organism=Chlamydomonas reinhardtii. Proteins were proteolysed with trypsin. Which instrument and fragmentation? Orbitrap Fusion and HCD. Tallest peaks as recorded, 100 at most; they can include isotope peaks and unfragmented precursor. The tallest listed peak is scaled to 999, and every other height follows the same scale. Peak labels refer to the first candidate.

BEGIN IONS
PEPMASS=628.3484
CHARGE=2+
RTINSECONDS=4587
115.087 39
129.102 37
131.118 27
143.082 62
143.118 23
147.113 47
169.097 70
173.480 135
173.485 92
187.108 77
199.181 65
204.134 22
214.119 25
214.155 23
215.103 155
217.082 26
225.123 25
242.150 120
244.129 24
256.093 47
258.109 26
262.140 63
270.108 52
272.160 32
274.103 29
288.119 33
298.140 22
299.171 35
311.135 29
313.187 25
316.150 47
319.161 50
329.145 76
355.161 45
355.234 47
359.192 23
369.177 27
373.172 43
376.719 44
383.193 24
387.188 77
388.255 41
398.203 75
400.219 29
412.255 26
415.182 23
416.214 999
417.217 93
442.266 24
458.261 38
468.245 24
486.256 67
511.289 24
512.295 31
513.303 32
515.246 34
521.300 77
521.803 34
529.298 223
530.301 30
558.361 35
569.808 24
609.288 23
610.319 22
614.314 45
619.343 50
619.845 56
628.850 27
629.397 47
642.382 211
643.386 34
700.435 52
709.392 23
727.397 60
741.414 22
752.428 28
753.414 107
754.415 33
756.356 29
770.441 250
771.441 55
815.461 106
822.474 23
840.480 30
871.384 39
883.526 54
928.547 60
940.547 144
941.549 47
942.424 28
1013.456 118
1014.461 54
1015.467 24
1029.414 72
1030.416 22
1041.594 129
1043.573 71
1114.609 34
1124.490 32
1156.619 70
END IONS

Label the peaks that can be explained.
147.113 y1 +K | 262.140 y2 +D | 319.161 y3 +G | 416.214 y4 +P | 529.298 y5 +L | 642.382 y6 +I | 770.441 y7 +Q | 883.526 y8 +L | 442.266 y8^2 | 940.547 y9 +G | 1041.594 y10 +T | 521.300 y10^2 | 1156.619 y11 +D | 215.103 b2 +VD | 316.150 b3 +T | 373.172 b4 +G | 486.256 b5 +L | 614.314 b6 +Q | 727.397 b7 +I | 840.480 b8 +L | 129.102 y1-H2O | 244.129 y2-H2O | 398.203 y4-H2O | 511.289 y5-H2O | 752.428 y7-H2O | 753.414 y7-NH3 | 376.719 y7-H2O^2 | 512.295 y10-H2O^2 | 569.808 y11-H2O^2 | 298.140 b3-H2O | 355.161 b4-H2O | 468.245 b5-H2O | 709.392 b7-H2O | 822.474 b8-H2O | 187.108 a2 | 458.261 a5 | 619.343 precursor-H2O^2 | 217.082 int DT | 256.093 int DTG-H2O | 270.108 int PGD | 272.160 int TGL | 274.103 int DTG | 299.171 int GLQ | 355.234 int LQI | 383.193 int LPGD | 387.188 int DTGL | 400.219 int TGLQ | 412.255 int GLQI | 417.217 y4 isotope | 521.803 y10^2 isotope | 530.301 y5 isotope | 619.845 precursor-H2O^2 isotope | 643.386 y6 isotope | 754.415 y7-NH3 isotope | 771.441 y7 isotope | 941.549 y9 isotope

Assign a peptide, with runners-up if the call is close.
1. VDTGLQILPGDK [almost certain, 99%]
Likely interfering peptide: IQAADFAFEDK (2+, m/z 627.80): 242.150 b2 | 313.187 b3 | 609.288 y5 | 756.356 y6 | 871.384 y7 | 942.424 y8 | 1013.456 y9